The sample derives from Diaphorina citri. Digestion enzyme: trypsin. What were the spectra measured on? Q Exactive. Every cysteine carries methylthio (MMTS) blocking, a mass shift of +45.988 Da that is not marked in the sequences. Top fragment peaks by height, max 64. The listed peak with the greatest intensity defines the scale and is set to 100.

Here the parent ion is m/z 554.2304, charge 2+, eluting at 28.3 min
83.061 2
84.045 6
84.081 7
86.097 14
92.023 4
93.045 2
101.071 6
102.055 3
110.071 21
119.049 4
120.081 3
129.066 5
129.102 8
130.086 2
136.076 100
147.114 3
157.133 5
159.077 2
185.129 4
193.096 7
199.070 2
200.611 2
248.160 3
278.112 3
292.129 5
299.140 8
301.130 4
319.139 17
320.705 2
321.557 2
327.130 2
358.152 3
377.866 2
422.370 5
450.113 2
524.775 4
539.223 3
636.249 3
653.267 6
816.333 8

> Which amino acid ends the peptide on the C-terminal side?
It is tyrosine (Y).

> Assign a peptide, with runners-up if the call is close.
AGYYNGYHY
Match probability: 0.99
Competing matches: none in contention

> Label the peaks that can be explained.
m/z 101.07: a2
m/z 110.07: immonium H
m/z 129.07: b2
m/z 136.08: immonium Y
m/z 278.11: internal YN
m/z 292.13: b3
m/z 301.13: y2-H2O
m/z 319.14: y2
m/z 358.15: internal GYH
m/z 539.22: y4
m/z 636.25: y5-NH3
m/z 653.27: y5
m/z 816.33: y6